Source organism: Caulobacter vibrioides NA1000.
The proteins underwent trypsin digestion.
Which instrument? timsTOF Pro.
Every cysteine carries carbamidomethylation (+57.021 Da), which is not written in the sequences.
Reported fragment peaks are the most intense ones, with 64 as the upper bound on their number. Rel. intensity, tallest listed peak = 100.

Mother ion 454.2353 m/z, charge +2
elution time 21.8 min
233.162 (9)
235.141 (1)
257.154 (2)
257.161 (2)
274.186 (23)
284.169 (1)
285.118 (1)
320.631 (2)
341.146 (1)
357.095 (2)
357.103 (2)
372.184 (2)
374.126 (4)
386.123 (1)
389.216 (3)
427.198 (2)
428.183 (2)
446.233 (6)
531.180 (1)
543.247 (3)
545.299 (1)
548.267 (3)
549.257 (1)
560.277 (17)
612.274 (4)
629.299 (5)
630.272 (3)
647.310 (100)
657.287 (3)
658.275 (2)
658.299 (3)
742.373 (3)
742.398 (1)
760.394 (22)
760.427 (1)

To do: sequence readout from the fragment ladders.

At charge 2+, a precursor m/z of 454.2353 gives a neutral mass of 906.456 Da.

y series, reading in from the C-terminus, initial value water plus a proton (19.018):
y2 274.186: +255.168 = a gap consistent with R + V
y3 389.216: +115.030 = D
y4 446.233: +57.017 = G
y5 560.277: +114.044 = N
y6 647.310: +87.033 = S
y7 760.394: +113.084 = L/I
MH+ minus the last y ion: 147.07 = F

Combined: FLSNGD[255.168]. These steps give only the mass of each gap. L is written for L/I.

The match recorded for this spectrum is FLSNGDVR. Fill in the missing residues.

255.168 Da is VR, whose residues add up to 255.170.
The peptide's calculated mass is 906.456 Da.

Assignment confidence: firm
Interpreted peaks:
| m/z | ion |
|---|---|
| 647.31 | y6 |
| 274.19 | y2 |
| 760.39 | y7 |
| 560.28 | y5 |
| 233.16 | a2 |
| 446.23 | y4 |
| 629.30 | y6-H2O |
| 543.25 | y5-NH3 |
| 389.22 | y3 |
| 630.27 | y6-NH3 |
| 742.37 | y7-H2O |
| 372.18 | y3-NH3 |
| 257.16 | y2-NH3 |